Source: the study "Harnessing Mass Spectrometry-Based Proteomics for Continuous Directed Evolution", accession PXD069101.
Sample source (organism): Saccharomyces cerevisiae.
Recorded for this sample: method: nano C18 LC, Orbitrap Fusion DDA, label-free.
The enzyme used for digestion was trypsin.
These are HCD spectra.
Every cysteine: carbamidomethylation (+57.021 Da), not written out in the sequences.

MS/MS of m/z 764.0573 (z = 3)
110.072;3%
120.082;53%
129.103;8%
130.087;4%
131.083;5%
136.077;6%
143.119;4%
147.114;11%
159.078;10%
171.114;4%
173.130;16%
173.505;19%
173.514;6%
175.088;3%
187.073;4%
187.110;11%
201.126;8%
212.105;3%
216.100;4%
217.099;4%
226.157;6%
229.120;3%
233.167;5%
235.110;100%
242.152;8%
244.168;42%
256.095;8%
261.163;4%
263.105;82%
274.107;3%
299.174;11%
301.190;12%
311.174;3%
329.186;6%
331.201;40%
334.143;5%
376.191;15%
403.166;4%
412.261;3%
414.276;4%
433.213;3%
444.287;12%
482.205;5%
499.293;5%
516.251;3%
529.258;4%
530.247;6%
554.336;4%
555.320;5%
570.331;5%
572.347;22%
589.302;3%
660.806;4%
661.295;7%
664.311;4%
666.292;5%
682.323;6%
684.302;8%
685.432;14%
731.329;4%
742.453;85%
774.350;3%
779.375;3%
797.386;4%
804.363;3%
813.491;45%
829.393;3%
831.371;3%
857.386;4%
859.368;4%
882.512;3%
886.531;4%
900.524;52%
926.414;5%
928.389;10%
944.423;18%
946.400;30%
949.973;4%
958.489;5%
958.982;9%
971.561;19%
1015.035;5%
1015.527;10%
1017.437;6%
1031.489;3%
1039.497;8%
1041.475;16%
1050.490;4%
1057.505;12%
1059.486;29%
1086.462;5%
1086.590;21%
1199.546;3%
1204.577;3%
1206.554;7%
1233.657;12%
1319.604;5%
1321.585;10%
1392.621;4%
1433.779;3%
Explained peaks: y1 +K 147.114 | y2 +P 244.168 | y3 +S 331.201 | y4 +L 444.287 | y5 +Q 572.347 | y6 +I 685.432 | y7 +G 742.453 | y8 +A 813.491 | y9 +S 900.524 | y10 +A 971.561 | y11 +D 1086.590 | y12 +F 1233.657 | y14 +SI 1433.779 | b2 +DF 263.105 | b3 +L 376.191 | b4 +G 433.213 | b8 857.386 | b9 +S 944.423 | b10 +I 1057.505 | b10 2+ 529.258 | b11 +F 1204.577 | b12 +D 1319.604 | y1-H2O 129.103 | y1-NH3 130.087 | y2-H2O 226.157 | y5-H2O 554.336 | y5-NH3 555.320 | y9-H2O 882.512 | b9-H2O 926.414 | b10-H2O 1039.497 | a2 235.110 | a8 829.393 | internal AS-CO 131.083 | internal LG-CO 143.119 | internal AS 159.078 | internal LG 171.114 | internal SI-CO 173.130 | internal DA 187.073 | internal SI 201.126 | internal SAG 216.100 | internal FL-CO 233.167 | internal IQ 242.152 | internal GDT-H2O 256.095 | internal FL 261.163 | internal GDT 274.107 | internal GIQ 299.174 | internal QLS-H2O 311.174 | internal QLS 329.186 | internal FDA 334.143 | internal GIQL 412.261 | Imm-H 110.072 | Imm-F 120.082
Rank 1: DFLGDTHASIFDASAGIQLSPK
Match probability: 99%
Alternatives: none
Modified residues: none
Theoretical neutral mass: 2289.1277 Da
Precursor error: +9.7 ppm
Intensity explained: 72%
Backbone bonds with an ion: 17 of 21
Protein match: Glyceraldehyde-3-phosphate dehydrogenase 1 (TDH1, P00360)
Organism: Saccharomyces cerevisiae
Precursor neutral mass: 2289.150 Da
Cleavage: one end was not made by the enzyme
Residues the ladder does not order: D1-F2, D5-A8